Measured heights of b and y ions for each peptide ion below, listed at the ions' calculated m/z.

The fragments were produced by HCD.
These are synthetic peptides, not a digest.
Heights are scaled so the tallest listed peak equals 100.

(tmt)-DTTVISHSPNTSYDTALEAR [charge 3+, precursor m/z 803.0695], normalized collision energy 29
(175.119 : 23) (y1)
(246.156 : 23) (y2)
(345.197 : 6) (b1)
(375.199 : 4) (y3)
(446.245 : 4) (b2)
(488.283 : 3) (y4)
(492.272 : 17) (b7++)
(535.788 : 50) (b8++)
(547.292 : 18) (b3)
(559.320 : 6) (y5)
(641.335 : 5) (b10++)
(646.361 : 50) (b4)
(660.367 : 32) (y6)
(669.320 : 12) (y12++)
(691.859 : 2) (b11++)
(712.836 : 6) (y13++)
(735.375 : 4) (b12++)
(759.445 : 52) (b5)
(775.394 : 17) (y7)
(846.477 : 74) (b6)
(874.420 : 5) (b14++)
(938.458 : 20) (y8)
(983.536 : 11) (b7)
(1025.490 : 26) (y9)
(1070.568 : 15) (b8)
(1126.537 : 30) (y10)
(1240.580 : 14) (y11)
(1337.633 : 100) (y12)
(1424.665 : 25) (y13)

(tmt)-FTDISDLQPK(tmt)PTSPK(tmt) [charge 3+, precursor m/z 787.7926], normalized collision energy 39
(376.276 : 32) (y1)
(377.239 : 18) (b1)
(473.328 : 67) (y2)
(478.286 : 8) (b2)
(558.363 : 5) (y6++)
(560.361 : 18) (y3)
(593.313 : 81) (b3)
(606.889 : 76) (y7++)
(661.408 : 7) (y4)
(670.919 : 8) (y8++)
(706.397 : 18) (b4)
(727.461 : 18) (y9++)
(758.461 : 100) (y5)
(802.458 : 29) (b10++)
(828.490 : 5) (y11++)
(885.032 : 7) (y12++)
(908.456 : 92) (b6)
(1021.540 : 23) (b7)
(1115.719 : 5) (y6)
(1149.599 : 25) (b8)
(1212.772 : 17) (y7)

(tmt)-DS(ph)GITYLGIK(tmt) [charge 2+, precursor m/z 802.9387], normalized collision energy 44
(345.197 : 78) (b1)
(376.276 : 100) (y1)
(489.360 : 16) (y2)
(512.195 : 4) (b2)
(546.381 : 49) (y3)
(822.529 : 10) (y5)
(923.576 : 8) (y6)

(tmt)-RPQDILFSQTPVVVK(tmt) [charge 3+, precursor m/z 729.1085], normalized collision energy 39
(306.195 : 1) (b3++)
(363.708 : 84) (b4++)
(376.276 : 93) (y1)
(385.771 : 10) (y5++)
(386.271 : 21) (b1)
(420.250 : 27) (b5++)
(475.344 : 100) (y2)
(476.793 : 49) (b6++)
(550.327 : 42) (b7++)
(574.413 : 100) (y3)
(593.843 : 31) (b8++)
(611.383 : 2) (b3)
(657.872 : 41) (b9++)
(673.481 : 26) (y4)
(708.396 : 15) (b10++)
(726.410 : 28) (b4)
(756.922 : 2) (b11++)
(770.534 : 83) (y5)
(806.456 : 3) (b12++)
(839.494 : 8) (b5)
(871.581 : 8) (y6)
(952.578 : 13) (b6)
(999.640 : 1) (y7)
(1086.672 : 2) (y8)
(1099.646 : 6) (b7)
(1186.678 : 6) (b8)
(1314.737 : 3) (b9)
(1415.784 : 1) (b10)

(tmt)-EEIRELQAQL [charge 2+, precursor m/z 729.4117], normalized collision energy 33
(132.102 : 2) (y1)
(260.160 : 12) (y2)
(331.198 : 5) (y3)
(359.213 : 16) (b1)
(443.745 : 9) (b5++)
(459.256 : 3) (y4)
(488.255 : 27) (b2)
(500.287 : 7) (b6++)
(550.309 : 5) (y9++)
(564.317 : 26) (b7++)
(572.340 : 2) (y5)
(599.835 : 27) (b8++)
(601.339 : 9) (b3)
(663.864 : 100) (b9++)
(701.383 : 2) (y6)
(757.441 : 3) (b4)
(857.484 : 6) (y7)
(886.483 : 3) (b5)
(970.568 : 15) (y8)
(999.567 : 4) (b6)
(1099.611 : 7) (y9)
(1127.626 : 7) (b7)
(1198.663 : 7) (b8)

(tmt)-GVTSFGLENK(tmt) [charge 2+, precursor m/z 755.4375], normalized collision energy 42
(287.192 : 100) (b1)
(376.276 : 37) (y1)
(386.260 : 57) (b2)
(487.308 : 44) (b3)
(490.319 : 35) (y2)
(574.340 : 45) (b4)
(619.361 : 22) (y3)
(721.408 : 19) (b5)
(732.445 : 7) (y4)
(778.430 : 49) (b6)
(789.467 : 18) (y5)
(891.514 : 13) (b7)
(936.535 : 8) (y6)
(1020.556 : 9) (b8)
(1023.567 : 6) (y7)
(1124.615 : 5) (y8)
(1134.599 : 5) (b9)

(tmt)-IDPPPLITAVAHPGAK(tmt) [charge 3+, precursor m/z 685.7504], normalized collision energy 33
(301.197 : 6) (y4++)
(343.254 : 4) (b1)
(369.727 : 12) (y5++)
(376.276 : 7) (y1)
(405.245 : 6) (y6++)
(447.313 : 3) (y2)
(454.779 : 3) (y7++)
(458.281 : 48) (b2)
(504.334 : 12) (y3)
(540.822 : 2) (y9++)
(555.334 : 4) (b3)
(601.387 : 100) (y4)
(653.906 : 8) (y11++)
(702.432 : 2) (y12++)
(727.932 : 7) (b12++)
(738.446 : 13) (y5)
(750.959 : 7) (y13++)
(799.485 : 29) (y14++)
(809.483 : 10) (y6)
(856.998 : 3) (y15++)
(862.524 : 12) (b6)
(908.552 : 4) (y7)
(975.608 : 4) (b7)
(1080.636 : 2) (y9)
(1147.692 : 3) (b9)
(1246.761 : 5) (b10)
(1317.798 : 16) (b11)

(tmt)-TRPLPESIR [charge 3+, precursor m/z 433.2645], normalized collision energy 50
(175.119 : 100) (y1)
(244.163 : 9) (b2++)
(288.203 : 8) (y2)
(292.690 : 8) (b3++)
(301.169 : 1) (y5++)
(331.218 : 34) (b1)
(349.232 : 16) (b4++)
(375.235 : 31) (y3)
(397.758 : 5) (b5++)
(462.279 : 5) (b6++)
(504.278 : 16) (y4)
(601.330 : 32) (y5)
(714.414 : 3) (y6)
(811.467 : 10) (y7)
(923.551 : 1) (b6)

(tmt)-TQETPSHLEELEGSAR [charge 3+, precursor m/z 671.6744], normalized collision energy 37
(175.119 : 25) (y1)
(246.156 : 3) (y2)
(331.218 : 9) (b1)
(333.188 : 2) (y3)
(390.210 : 38) (y4)
(459.276 : 19) (b2)
(505.759 : 37) (b7++)
(519.252 : 21) (y5)
(562.301 : 10) (b8++)
(570.786 : 14) (y10++)
(588.319 : 50) (b3)
(614.302 : 3) (y11++)
(626.822 : 17) (b9++)
(632.336 : 31) (y6)
(662.828 : 4) (y12++)
(689.367 : 77) (b4)
(691.344 : 19) (b10++)
(713.352 : 1) (y13++)
(747.885 : 3) (b11++)
(761.379 : 41) (y7)
(786.419 : 4) (b5)
(812.407 : 2) (b12++)
(840.918 : 1) (b13++)
(873.452 : 93) (b6)
(890.421 : 100) (y8)
(919.952 : 2) (b15++)
(1003.505 : 72) (y9)
(1010.510 : 6) (b7)
(1140.564 : 9) (y10)
(1227.596 : 9) (y11)
(1324.649 : 9) (y12)

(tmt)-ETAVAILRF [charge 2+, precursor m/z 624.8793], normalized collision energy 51
(166.086 : 2) (y1)
(322.187 : 5) (y2)
(359.213 : 25) (b1)
(435.271 : 2) (y3)
(460.260 : 36) (b2)
(531.298 : 100) (b3)
(548.355 : 2) (y4)
(619.393 : 2) (y5)
(630.366 : 84) (b4)
(701.403 : 45) (b5)
(718.461 : 1) (y6)
(789.498 : 1) (y7)
(814.487 : 3) (b6)
(890.546 : 1) (y8)

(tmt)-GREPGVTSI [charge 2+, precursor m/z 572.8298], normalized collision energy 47
(132.102 : 74) (y1)
(219.134 : 100) (y2)
(287.192 : 21) (b1)
(320.182 : 12) (y3)
(335.198 : 18) (b4++)
(363.708 : 100) (b5++)
(413.243 : 29) (b6++)
(443.293 : 41) (b2)
(463.766 : 18) (b7++)
(476.271 : 6) (y5)
(507.283 : 15) (b8++)
(572.335 : 24) (b3)
(573.324 : 50) (y6)
(669.388 : 12) (b4)
(726.410 : 47) (b5)
(825.478 : 6) (b6)